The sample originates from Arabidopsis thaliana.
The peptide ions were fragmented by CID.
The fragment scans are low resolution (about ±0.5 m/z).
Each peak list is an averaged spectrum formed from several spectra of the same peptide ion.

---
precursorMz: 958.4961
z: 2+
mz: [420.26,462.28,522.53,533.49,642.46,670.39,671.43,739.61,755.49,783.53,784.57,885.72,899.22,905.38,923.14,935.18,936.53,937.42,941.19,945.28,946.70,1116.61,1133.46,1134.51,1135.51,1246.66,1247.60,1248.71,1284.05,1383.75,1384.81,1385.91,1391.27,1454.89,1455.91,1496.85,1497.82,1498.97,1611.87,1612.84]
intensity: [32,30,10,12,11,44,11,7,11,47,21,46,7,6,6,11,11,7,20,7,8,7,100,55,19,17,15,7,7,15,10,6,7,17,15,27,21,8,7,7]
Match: [iTRAQ8plex]-DLHLPVTC[Carbamidomethyl]VDASER (confidence 99%)
Modified residues: an iTRAQ 8-plex tag on the N-terminus and carbamidomethylation on C8
Formula: C74[13C]7H134N23[15N]O27S
Fragment annotation: 420.26 = b1; 462.28 = y4; 533.49 = b2; 642.46 = a3; 670.39 = b3; 671.43 = b3 M+1; 755.49 = a4; 783.53 = b4; 784.57 = b4 M+1; 1116.61 = y10-NH3; 1133.46 = y10; 1134.51 = y10 M+1; 1246.66 = y11; 1247.60 = y11 M+1; 1383.75 = y12; 1384.81 = y12 M+1; 1454.89 = b10; 1455.91 = b10 M+1; 1496.85 = y13; 1497.82 = y13 M+1; 1612.84 = b12